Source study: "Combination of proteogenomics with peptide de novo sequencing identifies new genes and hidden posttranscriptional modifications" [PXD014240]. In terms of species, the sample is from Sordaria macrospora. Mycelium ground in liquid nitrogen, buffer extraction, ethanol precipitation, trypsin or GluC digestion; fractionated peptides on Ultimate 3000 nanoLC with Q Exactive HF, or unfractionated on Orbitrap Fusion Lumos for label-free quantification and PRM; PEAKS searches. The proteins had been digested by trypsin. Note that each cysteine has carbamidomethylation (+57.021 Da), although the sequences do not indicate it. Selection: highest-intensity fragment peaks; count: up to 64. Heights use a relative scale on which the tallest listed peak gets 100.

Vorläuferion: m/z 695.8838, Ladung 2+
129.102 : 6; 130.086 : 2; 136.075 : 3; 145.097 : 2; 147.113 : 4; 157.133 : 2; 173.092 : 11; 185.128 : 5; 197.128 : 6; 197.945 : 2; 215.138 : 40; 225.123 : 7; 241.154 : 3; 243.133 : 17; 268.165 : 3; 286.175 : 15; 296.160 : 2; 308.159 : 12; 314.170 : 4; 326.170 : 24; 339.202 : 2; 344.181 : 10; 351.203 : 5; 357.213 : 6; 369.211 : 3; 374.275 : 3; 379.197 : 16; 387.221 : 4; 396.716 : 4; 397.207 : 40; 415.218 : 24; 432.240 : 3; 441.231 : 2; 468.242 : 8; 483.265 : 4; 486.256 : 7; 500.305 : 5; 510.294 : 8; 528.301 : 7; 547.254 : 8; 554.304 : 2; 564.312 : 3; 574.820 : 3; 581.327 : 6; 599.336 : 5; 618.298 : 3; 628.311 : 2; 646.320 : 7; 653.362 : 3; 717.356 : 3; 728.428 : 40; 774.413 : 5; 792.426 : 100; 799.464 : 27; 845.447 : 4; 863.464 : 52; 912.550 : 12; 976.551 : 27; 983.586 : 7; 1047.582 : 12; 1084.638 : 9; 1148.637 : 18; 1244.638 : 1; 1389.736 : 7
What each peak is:
ion	m/z
y1-H2O	129.102
y1-NH3	130.086
internal TA-CO	145.097
y1	147.113
internal AL-CO	157.133
internal TA	173.092
internal AL	185.128
a2	215.138
b2-H2O	225.123
b2	243.133
internal ITA-H2O	268.165
internal ITA	286.175
b3-H2O	326.170
b3	344.181
internal TALA	357.213
internal LAPS	369.211
y3	374.275
a4	387.221
y7 2+	396.716
b4-H2O	397.207
b4	415.218
y8 2+	432.240
a5	500.305
b5-H2O	510.294
b5	528.301
internal PSSM[Oxidation]K	547.254
y11 2+	574.820
b6-H2O	581.327
b6	599.336
internal PSSM[Oxidation]KV	646.320
y7-CH4SO	728.428
y7-H2O	774.413
y7	792.426
y8-CH4SO	799.464
y8-H2O	845.447
y8	863.464
y9-CH4SO	912.550
y9	976.551
y10-CH4SO	983.586
y10	1047.582
y11-CH4SO	1084.638
y11	1148.637
Leading candidate: EITALAPSSM[Oxidation]KVK
Estimated confidence: 99%
Also possible: -
Precursor error: -0.5 ppm | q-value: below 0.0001 | Measured neutral mass: 1389.753 Da